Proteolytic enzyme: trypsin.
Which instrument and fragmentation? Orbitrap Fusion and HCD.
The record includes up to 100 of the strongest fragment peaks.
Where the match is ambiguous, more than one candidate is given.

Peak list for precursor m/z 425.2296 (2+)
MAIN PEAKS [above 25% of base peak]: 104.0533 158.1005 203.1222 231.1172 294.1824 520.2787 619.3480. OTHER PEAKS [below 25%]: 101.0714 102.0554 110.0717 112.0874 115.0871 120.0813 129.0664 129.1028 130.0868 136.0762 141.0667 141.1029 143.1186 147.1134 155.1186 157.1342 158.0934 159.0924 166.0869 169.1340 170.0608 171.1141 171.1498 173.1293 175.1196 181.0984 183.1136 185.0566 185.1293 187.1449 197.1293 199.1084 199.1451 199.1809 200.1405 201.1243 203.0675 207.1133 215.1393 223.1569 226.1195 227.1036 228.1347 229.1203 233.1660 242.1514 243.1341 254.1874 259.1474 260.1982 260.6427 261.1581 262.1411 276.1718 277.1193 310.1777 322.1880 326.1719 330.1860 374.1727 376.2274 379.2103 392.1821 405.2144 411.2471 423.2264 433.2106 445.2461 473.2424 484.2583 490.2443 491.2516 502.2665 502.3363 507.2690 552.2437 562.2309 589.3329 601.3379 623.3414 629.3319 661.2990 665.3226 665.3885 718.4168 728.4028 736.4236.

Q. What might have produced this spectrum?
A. {"MVVPEFK": "99%"}

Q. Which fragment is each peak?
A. 147.1134 [y1 +K], 294.1824 [y2 +F], 423.2264 [y3 +E], 520.2787 [y4 +P], 260.6427 [y4++], 619.3480 [y5 +V], 310.1777 [y5++], 718.4168 [y6 +V], 231.1172 [b2 +MV], 330.1860 [b3 +V], 129.1028 [y1-H2O], 130.0868 [y1-NH3], 276.1718 [y2-H2O], 405.2144 [y3-H2O], 502.2665 [y4-H2O], 601.3379 [y5-H2O], 203.1222 [a2], 169.1340 [internal VP-CO], 171.1498 [internal VV-CO], 197.1293 [internal VP], 199.1084 [internal PE-CO], 199.1451 [internal VV], 227.1036 [internal PE], 277.1193 [internal EF], 326.1719 [internal VPE], 374.1727 [internal PEF], 473.2424 [internal VPEF], 102.0554 [immonium E], 104.0533 [immonium M], 120.0813 [immonium F]

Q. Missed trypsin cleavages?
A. No.

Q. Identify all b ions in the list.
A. b2 and b3.

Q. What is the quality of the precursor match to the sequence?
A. The theoretical m/z is 425.2306, which gives an error of -2.3 ppm.